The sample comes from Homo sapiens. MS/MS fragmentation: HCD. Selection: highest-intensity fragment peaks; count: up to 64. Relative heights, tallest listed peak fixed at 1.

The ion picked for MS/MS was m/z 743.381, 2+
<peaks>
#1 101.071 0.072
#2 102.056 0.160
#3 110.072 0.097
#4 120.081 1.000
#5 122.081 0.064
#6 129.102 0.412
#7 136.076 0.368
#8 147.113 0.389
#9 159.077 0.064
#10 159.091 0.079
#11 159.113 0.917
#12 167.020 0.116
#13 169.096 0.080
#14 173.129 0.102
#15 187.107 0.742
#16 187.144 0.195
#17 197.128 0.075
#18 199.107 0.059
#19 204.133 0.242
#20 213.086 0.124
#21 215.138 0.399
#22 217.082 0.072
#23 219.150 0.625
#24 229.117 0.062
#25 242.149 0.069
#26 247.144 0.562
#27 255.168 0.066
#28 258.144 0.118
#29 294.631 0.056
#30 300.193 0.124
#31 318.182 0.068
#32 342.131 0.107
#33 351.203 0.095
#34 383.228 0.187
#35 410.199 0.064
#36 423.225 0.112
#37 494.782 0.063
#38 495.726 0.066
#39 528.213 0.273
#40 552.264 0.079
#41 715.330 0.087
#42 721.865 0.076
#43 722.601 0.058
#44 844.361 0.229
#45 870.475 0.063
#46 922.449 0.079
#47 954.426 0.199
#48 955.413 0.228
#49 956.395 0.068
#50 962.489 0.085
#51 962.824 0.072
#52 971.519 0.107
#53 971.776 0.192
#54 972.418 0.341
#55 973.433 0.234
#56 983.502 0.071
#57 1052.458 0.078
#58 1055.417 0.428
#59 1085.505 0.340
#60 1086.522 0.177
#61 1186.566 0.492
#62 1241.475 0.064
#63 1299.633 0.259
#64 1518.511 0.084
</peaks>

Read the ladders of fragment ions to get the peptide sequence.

At charge 2+, a precursor m/z of 743.381 gives a neutral mass of 1484.747 Da.

y series (read from the C-terminus; start 19.018, water plus a proton):
y1 147.113: +128.095 = K
y3 423.225: +276.112 = a gap that fits E + F (order open)
y4 552.264: +129.039 = E
y5 715.330: +163.066 = Y
y6 844.361: +129.031 = E
y7 972.418: +128.057 = Q
y8 1085.505: +113.087 = L/I
y9 1186.566: +101.061 = T
y10 1299.633: +113.067 = L/I
Final y -> MH+: 186.12 = a gap that this step does not resolve

b ladder from the N-terminus, baseline proton = 1.007:
b2 187.107: +186.100 = a gap that fits S + V (order open)
b3 300.193: +113.086 = L/I

Putting the steps together: (186.100 Da)LTLQEYE(276.112 Da)K. This is not a full sequence. Leu and Ile weigh the same, so both are written L.

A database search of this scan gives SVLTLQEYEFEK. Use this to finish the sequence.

SV weighs 186.100, for the gap of 186.100.
FE weighs 276.111, for the gap of 276.112.
Peptide mass: 1484.740 Da (calculated).

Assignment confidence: confident, 99%
Interpreted peaks:
ion	m/z
immonium F	120.081
a2	159.113
b2	187.107
y9	1186.566
y1-H2O	129.102
internal LT	215.138
y1	147.113
immonium Y	136.076
y7	972.418
y8	1085.505
y10	1299.633
y6	844.361
y7-NH3	955.413
y7-H2O	954.426
internal LT-CO	187.144
b4-H2O	383.228
immonium E	102.056
b3	300.193
y2-H2O	258.144
y3	423.225
y5	715.330
b2-H2O	169.096
y4	552.264
internal LT-H2O	197.128
immonium Q	101.071
internal LQ	242.149